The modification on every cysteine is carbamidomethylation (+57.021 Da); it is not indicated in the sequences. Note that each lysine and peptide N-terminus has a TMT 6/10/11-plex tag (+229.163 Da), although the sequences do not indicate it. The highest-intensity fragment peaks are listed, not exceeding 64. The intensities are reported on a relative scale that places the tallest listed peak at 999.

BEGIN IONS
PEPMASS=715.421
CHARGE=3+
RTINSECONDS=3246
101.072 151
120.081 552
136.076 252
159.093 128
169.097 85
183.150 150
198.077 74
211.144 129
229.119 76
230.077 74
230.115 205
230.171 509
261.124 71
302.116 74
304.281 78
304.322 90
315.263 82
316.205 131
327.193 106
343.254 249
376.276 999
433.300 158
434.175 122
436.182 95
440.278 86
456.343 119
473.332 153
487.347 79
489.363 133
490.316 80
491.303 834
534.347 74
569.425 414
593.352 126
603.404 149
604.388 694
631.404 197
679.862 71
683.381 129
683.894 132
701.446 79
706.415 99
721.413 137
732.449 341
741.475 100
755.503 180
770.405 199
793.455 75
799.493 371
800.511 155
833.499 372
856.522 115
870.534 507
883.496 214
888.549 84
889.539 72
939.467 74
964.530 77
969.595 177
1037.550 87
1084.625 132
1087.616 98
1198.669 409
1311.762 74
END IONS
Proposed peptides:
1. ILLWDVDGGLTQIDK 0.99
Monoisotopic mass: 2143.2295 Da; Share of listed intensity explained: 55%; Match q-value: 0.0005
Annotation:
101.072 immonium Q
159.093 immonium W
229.119 internal ID
230.077 internal DGG
230.115 internal TQ
230.171 intact tag
302.116 internal WD
315.263 a1
343.254 b1
376.276 y1
456.343 b2
491.303 y2
569.425 b3
604.388 y3
732.449 y4
755.503 b4
833.499 y5
870.534 b5
969.595 b6
1084.625 b7
1198.669 b9
1311.762 b10

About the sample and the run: The sample comes from Rattus norvegicus. Sample conditions: material: adenohypophysis; multiplexed conditions: negative control and GnRH (gonadorelin) treated. Cleavage enzyme: trypsin. Spectra were recorded on Q Exactive HF using HCD fragmentation.